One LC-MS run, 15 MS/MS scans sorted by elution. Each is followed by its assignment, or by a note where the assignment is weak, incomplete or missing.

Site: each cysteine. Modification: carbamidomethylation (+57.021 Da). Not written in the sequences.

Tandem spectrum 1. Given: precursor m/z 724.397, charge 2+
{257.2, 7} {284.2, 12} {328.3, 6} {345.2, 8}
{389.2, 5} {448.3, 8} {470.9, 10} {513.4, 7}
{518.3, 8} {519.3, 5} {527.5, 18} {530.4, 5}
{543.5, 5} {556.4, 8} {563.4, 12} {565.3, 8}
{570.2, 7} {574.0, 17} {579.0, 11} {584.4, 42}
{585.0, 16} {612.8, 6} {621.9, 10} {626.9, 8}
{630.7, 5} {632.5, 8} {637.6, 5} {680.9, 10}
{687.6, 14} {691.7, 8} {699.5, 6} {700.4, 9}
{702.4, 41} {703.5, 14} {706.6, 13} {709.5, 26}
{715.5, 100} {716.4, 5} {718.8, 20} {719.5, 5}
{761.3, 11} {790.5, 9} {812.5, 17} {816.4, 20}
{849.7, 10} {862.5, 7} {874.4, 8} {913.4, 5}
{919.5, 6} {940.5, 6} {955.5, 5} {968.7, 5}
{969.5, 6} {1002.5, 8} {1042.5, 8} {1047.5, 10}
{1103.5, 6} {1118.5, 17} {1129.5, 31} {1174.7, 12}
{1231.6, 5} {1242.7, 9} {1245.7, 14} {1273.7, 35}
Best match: STISSREIQTAVR (almost certain)
Assigned peaks:
* 345.2 = y3+
* 687.6 = y6+
* 816.4 = y7+
* 530.4 = y9++
* 574.0 = y10++
* 680.9 = y12++
* 389.2 = b4+
* 632.5 = b6+
* 761.3 = b7+
* 874.4 = b8+
* 1002.5 = b9+
* 1103.5 = b10+
* 1174.7 = b11+
* 1273.7 = b12+
* 257.2 = y2-NH3+
* 328.3 = y3-NH3+
* 556.4 = y5-H2O+
* 955.5 = y8-NH3+
* 1042.5 = y9-NH3+
* 1129.5 = y10-NH3+
* 1242.7 = y11-NH3+
* 284.2 = b3-H2O+
* 448.3 = a5+
* 1245.7 = a12+
* 715.5 = precursor-H2O++

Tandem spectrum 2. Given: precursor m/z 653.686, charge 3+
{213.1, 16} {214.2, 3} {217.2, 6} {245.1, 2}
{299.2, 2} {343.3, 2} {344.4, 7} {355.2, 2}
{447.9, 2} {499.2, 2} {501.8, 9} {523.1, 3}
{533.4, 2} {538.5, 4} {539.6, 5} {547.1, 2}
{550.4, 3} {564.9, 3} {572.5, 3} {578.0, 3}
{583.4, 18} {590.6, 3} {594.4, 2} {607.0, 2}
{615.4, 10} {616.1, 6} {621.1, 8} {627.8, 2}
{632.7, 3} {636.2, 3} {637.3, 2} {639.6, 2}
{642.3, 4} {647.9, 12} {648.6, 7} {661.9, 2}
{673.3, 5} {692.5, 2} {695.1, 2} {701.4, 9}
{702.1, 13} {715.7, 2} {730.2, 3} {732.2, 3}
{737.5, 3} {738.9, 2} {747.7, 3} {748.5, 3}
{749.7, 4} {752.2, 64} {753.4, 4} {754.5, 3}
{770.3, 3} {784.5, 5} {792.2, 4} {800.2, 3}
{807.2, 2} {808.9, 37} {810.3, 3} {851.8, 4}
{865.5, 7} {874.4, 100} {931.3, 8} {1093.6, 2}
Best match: VIMITGDNKNTAEAIGRR (highly likely)
Assigned peaks:
* 572.5 = y5+
* 752.2 = y14++
* 501.8 = y14+++
* 808.9 = y15++
* 874.4 = y16++
* 583.4 = y16+++
* 213.1 = b2+
* 594.4 = b11++
* 615.4 = b6+ or y11++
* 701.4 = y6+ or y13++
* 647.9 = precursor-H2O+++

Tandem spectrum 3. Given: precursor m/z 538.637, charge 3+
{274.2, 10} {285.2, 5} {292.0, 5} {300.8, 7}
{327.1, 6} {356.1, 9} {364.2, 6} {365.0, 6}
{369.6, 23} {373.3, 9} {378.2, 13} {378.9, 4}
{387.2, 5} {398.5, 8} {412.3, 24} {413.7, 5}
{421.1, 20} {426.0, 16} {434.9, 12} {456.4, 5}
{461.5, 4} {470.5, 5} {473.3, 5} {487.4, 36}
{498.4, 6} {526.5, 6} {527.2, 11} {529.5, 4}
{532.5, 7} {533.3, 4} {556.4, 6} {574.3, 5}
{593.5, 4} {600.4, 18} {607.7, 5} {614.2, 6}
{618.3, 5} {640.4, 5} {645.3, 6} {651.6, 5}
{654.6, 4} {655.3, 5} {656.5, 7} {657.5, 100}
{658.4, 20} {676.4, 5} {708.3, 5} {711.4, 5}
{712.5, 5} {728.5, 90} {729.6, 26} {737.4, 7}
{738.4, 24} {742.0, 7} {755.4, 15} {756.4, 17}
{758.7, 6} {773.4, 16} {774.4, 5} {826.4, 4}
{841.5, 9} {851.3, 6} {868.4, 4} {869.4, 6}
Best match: QATKDAGTIAGLNVVR (almost certain)
Assigned peaks:
* 274.2 = y2+
* 373.3 = y3+
* 487.4 = y4+
* 600.4 = y5+
* 657.5 = y6+
* 728.5 = y7+
* 841.5 = y8+
* 421.1 = y8++
* 593.5 = y12++
* 773.4 = b8+
* 387.2 = b8++
* 640.4 = y6-NH3+
* 412.3 = b4-NH3+
* 655.3 = b7-NH3+
* 755.4 = b8-H2O+
* 756.4 = b8-NH3+
* 378.2 = b8-H2O++
* 434.9 = b9-H2O++
* 658.4 = y6+ M+1
* 729.6 = y7+ M+1
* 774.4 = b8+ M+1

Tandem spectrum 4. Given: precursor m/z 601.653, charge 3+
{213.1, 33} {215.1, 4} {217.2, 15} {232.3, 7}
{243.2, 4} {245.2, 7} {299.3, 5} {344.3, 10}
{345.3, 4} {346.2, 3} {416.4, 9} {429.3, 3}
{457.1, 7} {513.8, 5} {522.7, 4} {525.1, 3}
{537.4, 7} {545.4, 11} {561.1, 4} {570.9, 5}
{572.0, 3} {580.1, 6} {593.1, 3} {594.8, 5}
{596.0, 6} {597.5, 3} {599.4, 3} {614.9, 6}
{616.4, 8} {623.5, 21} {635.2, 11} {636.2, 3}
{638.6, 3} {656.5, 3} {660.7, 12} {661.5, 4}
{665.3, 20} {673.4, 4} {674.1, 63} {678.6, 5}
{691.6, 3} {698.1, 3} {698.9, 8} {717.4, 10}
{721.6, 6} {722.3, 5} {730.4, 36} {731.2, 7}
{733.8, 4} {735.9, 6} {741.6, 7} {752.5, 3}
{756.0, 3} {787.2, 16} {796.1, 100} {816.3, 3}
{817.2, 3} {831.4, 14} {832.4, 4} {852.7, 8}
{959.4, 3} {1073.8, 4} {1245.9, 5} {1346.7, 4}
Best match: VIMITGDNKNTAEAIGR (almost certain)
Assigned peaks:
* 232.3 = y2+
* 545.4 = y5+
* 616.4 = y6+
* 717.4 = y7+
* 831.4 = y8+
* 1073.8 = y10+
* 537.4 = y10++
* 623.5 = y12++
* 1346.7 = y13+
* 674.1 = y13++
* 796.1 = y15++
* 852.7 = y16++
* 213.1 = b2+
* 344.3 = b3+
* 599.4 = y6-NH3+
* 597.5 = b6-H2O+
* 416.4 = y4+ or y8++
* 730.4 = b7+ or y14++
* 832.4 = y8+ M+1

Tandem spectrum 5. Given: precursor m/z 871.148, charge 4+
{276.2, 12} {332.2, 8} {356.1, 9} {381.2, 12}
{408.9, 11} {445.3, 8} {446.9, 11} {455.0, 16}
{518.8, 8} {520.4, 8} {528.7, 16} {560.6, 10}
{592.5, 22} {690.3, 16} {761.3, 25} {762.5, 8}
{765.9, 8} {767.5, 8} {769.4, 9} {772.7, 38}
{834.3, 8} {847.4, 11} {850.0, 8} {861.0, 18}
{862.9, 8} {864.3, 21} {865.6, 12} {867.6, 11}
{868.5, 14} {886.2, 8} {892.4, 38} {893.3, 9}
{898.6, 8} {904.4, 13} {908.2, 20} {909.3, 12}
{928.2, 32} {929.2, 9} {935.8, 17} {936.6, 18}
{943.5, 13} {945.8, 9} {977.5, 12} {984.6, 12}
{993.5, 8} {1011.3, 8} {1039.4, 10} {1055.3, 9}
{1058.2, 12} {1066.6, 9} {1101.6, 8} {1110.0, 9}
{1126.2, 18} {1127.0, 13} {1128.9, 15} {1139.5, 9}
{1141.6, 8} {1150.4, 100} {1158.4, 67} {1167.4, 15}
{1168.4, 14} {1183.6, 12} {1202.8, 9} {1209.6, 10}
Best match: FRCPEAMFQPSFLGM(ox)ESAGIHETSYNSIMK (about even) or FRCPEAM(ox)FQPSFLGMESAGIHETSYNSIMK (less likely) or FRCPEAMFQP(ox)SFLGMESAGIHETSYNSIMK (less likely)
The site of the modification is ambiguous.
Assigned peaks, taking the likeliest candidate:
* 943.5 = y8+
* 1209.6 = y10+
* 769.4 = y14++
* 834.3 = y15++
* 1110.0 = y20++
* 1158.4 = y21++
* 772.7 = y21+++
* 690.3 = b5+
* 761.3 = b6+
* 381.2 = b6++
* 892.4 = b7+
* 446.9 = b7++
* 1039.4 = b8+
* 520.4 = b8++
* 898.6 = y16-H2O++
* 276.2 = a2+
* 1139.5 = a9+
* 762.5 = b6+ M+1
* 893.3 = b7+ M+1

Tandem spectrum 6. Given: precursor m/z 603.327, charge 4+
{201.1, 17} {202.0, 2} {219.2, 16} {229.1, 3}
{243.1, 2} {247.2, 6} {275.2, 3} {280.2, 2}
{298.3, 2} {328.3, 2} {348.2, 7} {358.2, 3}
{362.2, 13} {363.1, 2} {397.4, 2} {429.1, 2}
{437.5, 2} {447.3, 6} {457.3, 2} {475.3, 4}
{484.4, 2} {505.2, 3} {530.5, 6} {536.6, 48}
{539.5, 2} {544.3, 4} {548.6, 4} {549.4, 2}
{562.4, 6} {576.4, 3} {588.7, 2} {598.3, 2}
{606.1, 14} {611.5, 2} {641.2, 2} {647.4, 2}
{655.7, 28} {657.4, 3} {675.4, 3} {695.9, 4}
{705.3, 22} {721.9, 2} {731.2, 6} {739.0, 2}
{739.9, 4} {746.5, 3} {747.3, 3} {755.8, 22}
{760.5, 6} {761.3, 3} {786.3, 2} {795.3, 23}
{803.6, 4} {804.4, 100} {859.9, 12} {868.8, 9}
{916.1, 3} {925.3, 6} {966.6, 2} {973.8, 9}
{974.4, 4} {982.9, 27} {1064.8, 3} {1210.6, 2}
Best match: SIFVDLEPTVVDEIRTGTYKK (almost certain)
Assigned peaks:
* 275.2 = y2+
* 966.6 = y8+
* 1210.6 = y10+
* 606.1 = y10++
* 705.3 = y12++
* 536.6 = y14+++
* 868.8 = y15++
* 982.9 = y17++
* 201.1 = b2+
* 348.2 = b3+
* 447.3 = b4+
* 562.4 = b5+
* 675.4 = b6+
* 804.4 = b7+
* 973.8 = y17-H2O++
* 544.3 = b5-H2O+
* 657.4 = b6-H2O+
* 655.7 = y11++ or y17+++
* 755.8 = y13++ or b20+++
* 795.3 = y14-H2O++ or y14-NH3++
* 859.9 = y15-NH3++ or y15-H2O++

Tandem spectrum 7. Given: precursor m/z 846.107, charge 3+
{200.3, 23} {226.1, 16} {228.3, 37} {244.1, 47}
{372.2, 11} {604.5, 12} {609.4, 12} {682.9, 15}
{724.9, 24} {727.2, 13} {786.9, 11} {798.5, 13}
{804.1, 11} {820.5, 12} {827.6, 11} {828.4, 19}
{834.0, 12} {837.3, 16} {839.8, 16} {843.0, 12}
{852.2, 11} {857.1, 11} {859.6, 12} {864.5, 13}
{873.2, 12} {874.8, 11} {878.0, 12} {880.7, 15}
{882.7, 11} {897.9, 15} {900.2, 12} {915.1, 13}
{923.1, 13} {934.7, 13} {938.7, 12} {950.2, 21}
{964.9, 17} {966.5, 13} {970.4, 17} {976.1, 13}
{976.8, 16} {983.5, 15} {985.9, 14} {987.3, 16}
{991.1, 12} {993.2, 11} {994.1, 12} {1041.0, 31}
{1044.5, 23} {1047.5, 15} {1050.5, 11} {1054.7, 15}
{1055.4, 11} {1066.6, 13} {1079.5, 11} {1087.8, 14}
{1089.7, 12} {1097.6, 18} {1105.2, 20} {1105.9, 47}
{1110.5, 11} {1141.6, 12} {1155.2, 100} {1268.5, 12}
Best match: NIVEAAAVRDIGDASAYTQYALPK (highly likely)
Assigned peaks:
* 244.1 = y2+
* 820.5 = y7+
* 983.5 = y8+
* 1054.7 = y9+
* 1141.6 = y10+
* 934.7 = y17++
* 970.4 = y18++
* 1041.0 = y20++
* 1105.9 = y21++
* 1155.2 = y22++
* 228.3 = b2+
* 1055.4 = b20++
* 226.1 = y2-H2O+
* 966.5 = y8-NH3+

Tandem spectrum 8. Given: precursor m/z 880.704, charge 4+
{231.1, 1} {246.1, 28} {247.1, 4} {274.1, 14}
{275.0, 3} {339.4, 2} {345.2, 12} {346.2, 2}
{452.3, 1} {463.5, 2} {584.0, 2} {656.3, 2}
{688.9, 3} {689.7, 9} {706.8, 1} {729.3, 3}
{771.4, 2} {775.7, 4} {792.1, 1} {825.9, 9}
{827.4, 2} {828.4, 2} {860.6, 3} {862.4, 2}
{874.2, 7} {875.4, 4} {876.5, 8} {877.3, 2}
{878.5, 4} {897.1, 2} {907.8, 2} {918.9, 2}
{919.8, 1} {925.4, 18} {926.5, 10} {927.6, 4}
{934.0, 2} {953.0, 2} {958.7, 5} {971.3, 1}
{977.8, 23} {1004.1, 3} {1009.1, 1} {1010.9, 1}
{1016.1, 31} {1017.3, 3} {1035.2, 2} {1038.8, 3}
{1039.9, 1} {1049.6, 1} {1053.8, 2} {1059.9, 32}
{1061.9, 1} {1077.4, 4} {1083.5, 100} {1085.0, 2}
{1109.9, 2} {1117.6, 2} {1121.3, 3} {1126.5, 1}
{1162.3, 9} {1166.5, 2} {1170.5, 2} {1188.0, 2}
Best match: CIAMDGTEGLVRGQPVADTGDPIKIPVGPETLGR (highly likely)
Assigned peaks:
* 729.3 = y7+
* 925.4 = y9+
* 1038.8 = y10+
* 584.0 = y11++
* 688.9 = y13++
* 825.9 = y16++
* 274.1 = b2+
* 1121.3 = b22++
* 874.2 = y17-H2O++
* 246.1 = a2+
* 345.2 = y3+ or b3+
* 876.5 = precursor-H2O++++
* 926.5 = y9+ M+1
* 1039.9 = y10+ M+1

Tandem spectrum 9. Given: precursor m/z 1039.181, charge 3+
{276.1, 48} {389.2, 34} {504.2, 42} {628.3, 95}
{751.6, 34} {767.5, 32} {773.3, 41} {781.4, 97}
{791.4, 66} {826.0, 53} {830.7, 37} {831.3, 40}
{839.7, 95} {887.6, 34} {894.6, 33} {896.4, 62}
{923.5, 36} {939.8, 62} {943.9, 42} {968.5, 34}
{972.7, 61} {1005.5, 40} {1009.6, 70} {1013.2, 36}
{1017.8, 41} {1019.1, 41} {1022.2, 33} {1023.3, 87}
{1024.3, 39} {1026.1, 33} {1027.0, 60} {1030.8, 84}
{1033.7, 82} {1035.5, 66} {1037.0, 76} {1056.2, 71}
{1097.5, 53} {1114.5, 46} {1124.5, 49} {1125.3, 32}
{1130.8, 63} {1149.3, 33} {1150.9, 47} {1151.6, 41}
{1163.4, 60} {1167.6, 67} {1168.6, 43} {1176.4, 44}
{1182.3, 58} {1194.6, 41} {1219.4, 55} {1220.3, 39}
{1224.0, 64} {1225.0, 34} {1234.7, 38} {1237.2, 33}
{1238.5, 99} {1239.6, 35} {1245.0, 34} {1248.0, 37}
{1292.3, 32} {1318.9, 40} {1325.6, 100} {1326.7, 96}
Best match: CDIDIRKDLYANTVLSGGTTMYPGIADR (almost certain)
Assigned peaks:
* 628.3 = y6+
* 791.4 = y7+
* 1023.3 = y9+
* 1124.5 = y10+
* 1238.5 = y12+
* 1325.6 = y13+
* 276.1 = b2+
* 389.2 = b3+
* 504.2 = b4+
* 773.3 = b6+
* 839.7 = b14++
* 896.4 = b15++
* 939.8 = b16++
* 968.5 = b17++
* 1097.5 = b20++
* 1245.0 = b22++
* 1024.3 = y9+ M+1
* 1239.6 = y12+ M+1
* 1326.7 = y13+ M+1

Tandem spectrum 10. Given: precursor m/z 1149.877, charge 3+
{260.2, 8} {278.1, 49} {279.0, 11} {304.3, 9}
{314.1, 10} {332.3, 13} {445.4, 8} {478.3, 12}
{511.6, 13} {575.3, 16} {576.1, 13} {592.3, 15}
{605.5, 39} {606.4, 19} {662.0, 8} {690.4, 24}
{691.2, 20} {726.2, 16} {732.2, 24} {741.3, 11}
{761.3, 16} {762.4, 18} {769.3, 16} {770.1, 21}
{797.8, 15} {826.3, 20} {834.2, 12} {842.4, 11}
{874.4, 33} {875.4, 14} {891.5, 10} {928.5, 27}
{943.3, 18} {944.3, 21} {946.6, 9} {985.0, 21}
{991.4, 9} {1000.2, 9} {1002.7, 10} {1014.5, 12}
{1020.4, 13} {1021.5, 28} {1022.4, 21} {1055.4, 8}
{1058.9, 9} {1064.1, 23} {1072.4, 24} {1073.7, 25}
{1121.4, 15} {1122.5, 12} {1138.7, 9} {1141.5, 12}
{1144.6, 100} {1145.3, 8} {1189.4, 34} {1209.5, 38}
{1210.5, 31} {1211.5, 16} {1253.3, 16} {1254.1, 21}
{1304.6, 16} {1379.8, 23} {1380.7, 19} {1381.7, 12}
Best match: FRCPEALFQPSFLGMESAGIHETSYNSIMK (almost certain)
Assigned peaks:
* 278.1 = y2+
* 478.3 = y4+
* 592.3 = y5+
* 842.4 = y7+
* 1072.4 = y9+
* 1209.5 = y10+
* 605.5 = y10++
* 662.0 = y11++
* 834.2 = y15++
* 304.3 = b2+
* 761.3 = b6+
* 874.4 = b7+
* 1021.5 = b8+
* 891.5 = b15++
* 1253.3 = b22++
* 1055.4 = y9-NH3+
* 1304.6 = y11-H2O+
* 575.3 = b9++ or y5-NH3+
* 690.4 = b5+ or y12++
* 1379.8 = y25++ or y12+
* 875.4 = b7+ M+1
* 1022.4 = b8+ M+1
* 1210.5 = y10+ M+1

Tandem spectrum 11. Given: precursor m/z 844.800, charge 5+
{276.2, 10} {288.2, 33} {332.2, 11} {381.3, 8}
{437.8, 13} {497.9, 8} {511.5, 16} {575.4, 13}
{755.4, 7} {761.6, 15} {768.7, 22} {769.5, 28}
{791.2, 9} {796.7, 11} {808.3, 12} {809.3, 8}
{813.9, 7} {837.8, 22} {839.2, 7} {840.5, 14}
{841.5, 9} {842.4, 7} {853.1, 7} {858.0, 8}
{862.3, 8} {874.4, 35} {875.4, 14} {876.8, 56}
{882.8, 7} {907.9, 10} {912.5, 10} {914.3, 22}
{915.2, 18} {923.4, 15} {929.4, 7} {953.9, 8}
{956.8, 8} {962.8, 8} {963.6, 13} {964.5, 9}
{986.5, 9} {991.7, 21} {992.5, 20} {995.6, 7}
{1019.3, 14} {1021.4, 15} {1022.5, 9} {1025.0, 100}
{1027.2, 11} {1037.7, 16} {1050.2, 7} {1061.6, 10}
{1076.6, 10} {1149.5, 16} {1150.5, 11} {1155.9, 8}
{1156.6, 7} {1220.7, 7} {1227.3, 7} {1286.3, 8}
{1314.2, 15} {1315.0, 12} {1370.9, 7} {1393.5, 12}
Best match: FRCPEALFQPSFLGMESAGIHETSYNSIMKCDIDIR (almost certain)
Assigned peaks:
* 288.2 = y2+
* 791.2 = y6+
* 1076.6 = y18++
* 1155.9 = y20++
* 813.9 = y21+++
* 1314.2 = y23++
* 876.8 = y23+++
* 1370.9 = y24++
* 381.3 = b6++
* 874.4 = b7+
* 437.8 = b7++
* 1021.4 = b8+
* 511.5 = b8++
* 1149.5 = b9+
* 575.4 = b9++
* 276.2 = a2+
* 875.4 = b7+ M+1
* 1022.5 = b8+ M+1
* 1150.5 = b9+ M+1

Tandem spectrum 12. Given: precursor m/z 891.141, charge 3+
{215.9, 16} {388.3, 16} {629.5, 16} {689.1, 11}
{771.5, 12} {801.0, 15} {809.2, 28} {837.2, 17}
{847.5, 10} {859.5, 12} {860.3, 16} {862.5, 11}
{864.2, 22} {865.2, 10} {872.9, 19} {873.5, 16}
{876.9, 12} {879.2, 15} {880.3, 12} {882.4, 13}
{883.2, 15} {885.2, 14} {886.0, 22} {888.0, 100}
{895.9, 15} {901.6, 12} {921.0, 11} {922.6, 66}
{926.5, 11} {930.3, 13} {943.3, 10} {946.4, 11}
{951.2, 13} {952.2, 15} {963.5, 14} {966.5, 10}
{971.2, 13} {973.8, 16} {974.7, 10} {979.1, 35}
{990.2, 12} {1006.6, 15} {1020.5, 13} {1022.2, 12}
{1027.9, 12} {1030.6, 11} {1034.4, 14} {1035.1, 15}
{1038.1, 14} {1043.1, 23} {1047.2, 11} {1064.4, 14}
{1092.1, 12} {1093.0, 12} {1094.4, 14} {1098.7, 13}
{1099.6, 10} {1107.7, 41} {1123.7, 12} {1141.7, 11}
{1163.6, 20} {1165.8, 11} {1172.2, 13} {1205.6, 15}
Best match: GGTLEEQIVQTNPVLEAFGNAKTVR (highly likely)
Assigned peaks:
* 963.5 = y9+
* 1205.6 = y11+
* 809.2 = y15++
* 872.9 = y16++
* 922.6 = y17++
* 979.1 = y18++
* 1043.1 = y19++
* 1107.7 = y20++
* 1172.2 = y21++
* 215.9 = b3+

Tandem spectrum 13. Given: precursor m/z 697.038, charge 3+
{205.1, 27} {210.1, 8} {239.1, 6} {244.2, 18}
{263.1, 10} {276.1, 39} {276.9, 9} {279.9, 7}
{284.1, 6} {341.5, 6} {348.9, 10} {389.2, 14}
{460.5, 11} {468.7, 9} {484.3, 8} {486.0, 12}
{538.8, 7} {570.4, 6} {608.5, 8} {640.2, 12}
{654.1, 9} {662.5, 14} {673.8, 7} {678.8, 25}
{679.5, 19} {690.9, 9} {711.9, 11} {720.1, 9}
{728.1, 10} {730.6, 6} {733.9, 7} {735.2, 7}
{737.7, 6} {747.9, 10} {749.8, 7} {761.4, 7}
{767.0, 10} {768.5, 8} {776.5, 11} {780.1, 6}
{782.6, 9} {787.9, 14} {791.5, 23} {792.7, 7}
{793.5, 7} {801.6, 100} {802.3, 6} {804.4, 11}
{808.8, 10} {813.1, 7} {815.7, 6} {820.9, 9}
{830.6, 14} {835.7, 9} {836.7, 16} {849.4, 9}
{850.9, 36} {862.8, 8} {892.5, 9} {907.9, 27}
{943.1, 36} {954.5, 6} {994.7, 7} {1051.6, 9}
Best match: GFALVYDTIDFAKKFEPK (almost certain)
Assigned peaks:
* 244.2 = y2+
* 994.7 = y8+
* 662.5 = y11++
* 720.1 = y12++
* 801.6 = y13++
* 850.9 = y14++
* 907.9 = y15++
* 943.1 = y16++
* 205.1 = b2+
* 276.1 = b3+
* 389.2 = b4+
* 849.4 = b8-H2O+
* 776.5 = y6+ or b14-H2O++

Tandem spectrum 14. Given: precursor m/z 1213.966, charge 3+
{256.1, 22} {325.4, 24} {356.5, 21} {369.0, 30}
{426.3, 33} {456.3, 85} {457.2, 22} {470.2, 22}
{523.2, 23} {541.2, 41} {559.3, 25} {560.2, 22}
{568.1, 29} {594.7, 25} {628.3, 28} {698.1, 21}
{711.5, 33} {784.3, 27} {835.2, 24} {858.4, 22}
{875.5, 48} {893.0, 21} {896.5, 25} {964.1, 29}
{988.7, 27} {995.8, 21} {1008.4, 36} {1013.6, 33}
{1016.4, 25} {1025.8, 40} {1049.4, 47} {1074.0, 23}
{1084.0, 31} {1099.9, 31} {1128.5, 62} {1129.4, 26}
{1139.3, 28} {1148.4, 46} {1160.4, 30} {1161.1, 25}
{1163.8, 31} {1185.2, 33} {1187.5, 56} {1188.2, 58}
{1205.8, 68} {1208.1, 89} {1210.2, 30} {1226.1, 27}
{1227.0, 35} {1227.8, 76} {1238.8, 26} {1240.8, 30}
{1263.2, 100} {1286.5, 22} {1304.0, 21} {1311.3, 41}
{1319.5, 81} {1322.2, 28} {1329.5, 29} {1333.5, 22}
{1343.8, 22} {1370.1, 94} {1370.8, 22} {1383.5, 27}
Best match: DGTITAANASTLNDGAAAVIVASQEAVSEQSLKPLAR (highly likely)
Assigned peaks:
* 456.3 = y4+
* 1128.5 = y10+
* 1227.8 = y11+
* 1084.0 = y21++
* 1148.4 = y23++
* 1205.8 = y24++
* 1319.5 = y26++
* 1370.1 = y27++
* 559.3 = b6+
* 858.4 = b19++
* 1139.3 = y23-H2O++
* 256.1 = b3-H2O+
* 470.2 = b5-H2O+
* 1208.1 = precursor-H2O+++
* 457.2 = y4+ M+1
* 1129.4 = y10+ M+1

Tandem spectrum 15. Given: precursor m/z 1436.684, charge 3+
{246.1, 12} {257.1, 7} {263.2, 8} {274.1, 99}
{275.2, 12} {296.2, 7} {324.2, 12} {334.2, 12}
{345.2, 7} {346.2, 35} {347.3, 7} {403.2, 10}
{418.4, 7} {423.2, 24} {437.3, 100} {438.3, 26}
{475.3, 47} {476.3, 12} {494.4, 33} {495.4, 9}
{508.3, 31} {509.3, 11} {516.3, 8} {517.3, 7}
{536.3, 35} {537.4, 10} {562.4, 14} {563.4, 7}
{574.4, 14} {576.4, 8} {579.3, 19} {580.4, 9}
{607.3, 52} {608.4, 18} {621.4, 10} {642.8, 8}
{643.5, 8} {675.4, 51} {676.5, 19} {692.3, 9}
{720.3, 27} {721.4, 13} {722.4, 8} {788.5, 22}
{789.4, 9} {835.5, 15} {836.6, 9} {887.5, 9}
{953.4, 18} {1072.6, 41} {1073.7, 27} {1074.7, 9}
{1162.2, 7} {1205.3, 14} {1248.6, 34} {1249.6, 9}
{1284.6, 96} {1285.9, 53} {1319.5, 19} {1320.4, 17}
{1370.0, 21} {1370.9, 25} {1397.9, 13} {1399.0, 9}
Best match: LCYVALDFEQEMATAASSSSLEKSYELPDGQVITVGNER (almost certain)
Assigned peaks:
* 475.3 = y4+
* 574.4 = y5+
* 675.4 = y6+
* 788.5 = y7+
* 887.5 = y8+
* 1072.6 = y10+
* 1284.6 = y12+
* 642.8 = y12++
* 1397.9 = y13+
* 1319.5 = y25++
* 1370.0 = y26++
* 274.1 = b2+
* 437.3 = b3+
* 536.3 = b4+
* 607.3 = b5+
* 720.3 = b6+
* 835.5 = b7+
* 246.1 = a2+
* 579.3 = a5+
* 508.3 = y9++ or a4+
* 438.3 = b3+ M+1
* 476.3 = y4+ M+1
* 537.4 = b4+ M+1
* 608.4 = b5+ M+1
* 676.5 = y6+ M+1
* 721.4 = b6+ M+1
* 789.4 = y7+ M+1
* 836.6 = b7+ M+1
* 1073.7 = y10+ M+1
* 1399.0 = y13+ M+1

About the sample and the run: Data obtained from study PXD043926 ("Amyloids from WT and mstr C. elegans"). The sample is from Caenorhabditis elegans. Young adult worms homogenized in NP-40 lysis buffer, Benzonase-treated; insoluble pellet washed, amyloids recovered in water washes and salted out with 200 mM NaCl; trypsin and chymotrypsin digestion; Orbitrap Fusion Lumos LC-MS/MS. Digestion enzyme: trypsin. Fragmentation was carried out by HCD, with Orbitrap Fusion Lumos as the instrument. Expect fragment mass errors of up to 0.5 m/z.